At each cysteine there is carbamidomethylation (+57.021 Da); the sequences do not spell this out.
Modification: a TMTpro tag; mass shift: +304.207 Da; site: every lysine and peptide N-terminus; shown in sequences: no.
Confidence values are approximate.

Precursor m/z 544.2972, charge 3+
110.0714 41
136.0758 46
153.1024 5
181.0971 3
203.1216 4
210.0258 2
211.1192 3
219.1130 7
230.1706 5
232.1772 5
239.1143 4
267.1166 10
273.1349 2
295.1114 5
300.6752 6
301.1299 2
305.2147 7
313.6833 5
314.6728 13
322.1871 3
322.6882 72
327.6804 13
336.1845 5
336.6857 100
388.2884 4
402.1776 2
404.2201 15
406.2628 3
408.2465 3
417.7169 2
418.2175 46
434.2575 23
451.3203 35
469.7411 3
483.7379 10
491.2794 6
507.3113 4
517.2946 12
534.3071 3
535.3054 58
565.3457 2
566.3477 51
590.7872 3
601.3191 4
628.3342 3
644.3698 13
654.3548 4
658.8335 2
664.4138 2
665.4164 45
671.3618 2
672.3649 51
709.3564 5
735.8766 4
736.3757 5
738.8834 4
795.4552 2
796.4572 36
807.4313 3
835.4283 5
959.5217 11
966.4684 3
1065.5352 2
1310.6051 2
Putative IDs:
1. ETHYMVDK	99%
Modifications: only the fixed ones
Elemental formula: C60[13C]14H117N13[15N]4O21S
Precursor error: +1.0 ppm
Matched intensity: 76%
Bond coverage: 7 of 7
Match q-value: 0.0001
Protein: Titin (Ttn, A2ASS6)
Protein's organism: Mus musculus
Neutral mass: 1629.870 Da
Order taken from the database: none
Labelled peaks: immonium H (110.0714) | immonium Y (136.0758) | internal TH-28 (211.1192) | internal TH (239.1143) | internal YM-28 (267.1166) | internal HY-28 (273.1349) | internal YM (295.1114) | internal HY (301.1299) | cleaved tag (305.2147) | b3-18^2 (327.6804) | b3^2 (336.6857) | internal THY (402.1776) | a1 (406.2628) | b4^2 (418.2175) | b1 (434.2575) | y1 (451.3203) | b5^2 (483.7379) | a2 (507.3113) | b2-18 (517.2946) | b2 (535.3054) | y2 (566.3477) | b7^2 (590.7872) | a3 (644.3698) | b3-18 (654.3548) | y3 (665.4164) | b3 (672.3649) | y4 (796.4572) | a4 (807.4313) | b4 (835.4283) | y5 (959.5217) | b5 (966.4684) | b6 (1065.5352)

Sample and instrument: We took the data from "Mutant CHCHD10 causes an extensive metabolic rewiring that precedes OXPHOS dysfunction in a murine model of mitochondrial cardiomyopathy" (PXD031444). This one is from Mus musculus. The sample: material: heart. Proteolytic enzyme: trypsin. Fragmentation: HCD; instrument: Orbitrap Fusion Lumos.